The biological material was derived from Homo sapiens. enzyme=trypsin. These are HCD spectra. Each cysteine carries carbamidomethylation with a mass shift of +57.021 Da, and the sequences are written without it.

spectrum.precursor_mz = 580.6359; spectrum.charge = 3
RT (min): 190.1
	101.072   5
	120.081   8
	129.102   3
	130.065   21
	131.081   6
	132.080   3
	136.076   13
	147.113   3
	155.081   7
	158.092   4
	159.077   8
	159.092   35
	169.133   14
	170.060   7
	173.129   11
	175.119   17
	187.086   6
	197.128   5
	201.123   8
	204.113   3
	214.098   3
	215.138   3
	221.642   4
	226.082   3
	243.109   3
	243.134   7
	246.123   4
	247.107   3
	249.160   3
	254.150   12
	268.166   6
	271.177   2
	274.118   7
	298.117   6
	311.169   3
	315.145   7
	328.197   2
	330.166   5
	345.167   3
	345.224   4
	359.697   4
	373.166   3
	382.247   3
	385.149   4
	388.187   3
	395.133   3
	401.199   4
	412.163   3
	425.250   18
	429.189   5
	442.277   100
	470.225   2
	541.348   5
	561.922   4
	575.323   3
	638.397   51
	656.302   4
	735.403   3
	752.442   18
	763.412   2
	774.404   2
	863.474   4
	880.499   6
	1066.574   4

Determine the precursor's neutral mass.
1738.886 Da; that is (m/z − 1.00728) times 3.

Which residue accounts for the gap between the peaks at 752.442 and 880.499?
The gap equals 128.057 and corresponds to glutamine (Q), which has a residue mass of 128.059.

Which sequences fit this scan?
ASLESWWQNPVPGLR [near certain]

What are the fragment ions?
y1 (175.119) | y3 (345.224) | y4 (442.277) | y4++ (221.642) | y5 (541.348) | y5++ (271.177) | y6 (638.397) | y7 (752.442) | y8 (880.499) | y9 (1066.574) | b2 (159.077) | b4 (401.199) | y1-NH3 (158.092) | y3-NH3 (328.197) | y4-NH3 (425.250) | y8-NH3 (863.474) | b3-H2O (254.150) | b5-H2O (470.225) | b6-H2O (656.302) | a2 (131.081) | PG internal (155.081) | PV-CO internal (169.133) | SL-CO internal (173.129) | PV internal (197.128) | SL internal (201.123) | LE-CO internal (215.138) | QN internal (243.109) | LE internal (243.134) | SW-CO internal (246.123) | PGL internal (268.166) | SW internal (274.118) | NPV internal (311.169) | WQ internal (315.145) | SLE internal (330.166) | WW internal (373.166) | WQN internal (429.189) | Imm-Q (101.072) | Imm-W (159.092)

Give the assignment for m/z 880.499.
m/z 880.499 is labelled y8, which refers to the last 8 residues (QNPVPGLR), charge 1+.

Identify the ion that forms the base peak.
The ion y4 accounts for m/z 442.277: the last 4 residues (PGLR), charge 1+.

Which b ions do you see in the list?
b2 and b4.

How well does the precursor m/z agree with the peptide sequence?
Taking 580.6336 as the calculated m/z, the error equals +3.9 ppm.